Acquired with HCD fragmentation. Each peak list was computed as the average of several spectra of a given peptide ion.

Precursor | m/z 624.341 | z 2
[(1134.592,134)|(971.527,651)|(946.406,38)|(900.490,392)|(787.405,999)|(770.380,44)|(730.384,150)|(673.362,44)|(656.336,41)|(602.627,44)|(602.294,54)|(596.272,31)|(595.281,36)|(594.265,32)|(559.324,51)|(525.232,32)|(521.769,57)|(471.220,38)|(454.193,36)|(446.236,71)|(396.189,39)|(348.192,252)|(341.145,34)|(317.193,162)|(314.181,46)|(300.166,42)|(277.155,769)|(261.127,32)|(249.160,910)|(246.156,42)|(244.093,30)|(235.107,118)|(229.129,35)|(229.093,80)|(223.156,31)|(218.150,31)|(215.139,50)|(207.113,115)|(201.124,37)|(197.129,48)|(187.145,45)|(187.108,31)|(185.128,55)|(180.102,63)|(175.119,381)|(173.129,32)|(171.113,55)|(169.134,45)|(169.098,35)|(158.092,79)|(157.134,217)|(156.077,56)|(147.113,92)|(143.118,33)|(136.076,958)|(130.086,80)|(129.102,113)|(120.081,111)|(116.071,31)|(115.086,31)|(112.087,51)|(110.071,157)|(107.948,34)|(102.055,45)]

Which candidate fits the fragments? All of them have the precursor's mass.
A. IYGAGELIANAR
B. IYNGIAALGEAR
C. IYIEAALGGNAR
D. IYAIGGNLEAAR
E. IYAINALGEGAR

D, peptide IYAIGGNLEAAR. Count of matched b and y ions: 5 for A, 5 for B, 5 for C, 13 for D and 9 for E.

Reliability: almost certain, 99%
Peaks accounted for:
m/z 102.055: imm. E
m/z 112.087: imm. R-NH3
m/z 136.076: imm. Y
m/z 143.118: internal-IG-CO
m/z 157.134: internal-AI-CO
m/z 158.092: y1-NH3
m/z 171.113: internal-IG
m/z 175.119: y1
m/z 185.128: internal-AI
m/z 207.113: internal-YA-CO
m/z 229.093: internal-GGN
m/z 229.129: y2-NH3
m/z 235.107: internal-YA
m/z 246.156: y2
m/z 249.160: a2
m/z 277.155: b2
m/z 300.166: y3-NH3
m/z 317.193: y3
m/z 348.192: b3
m/z 446.236: y4
m/z 559.324: y5
m/z 656.336: y6-NH3
m/z 673.362: y6
m/z 730.384: y7
m/z 770.380: y8-NH3
m/z 787.405: y8
m/z 900.490: y9
m/z 971.527: y10
m/z 1134.592: y11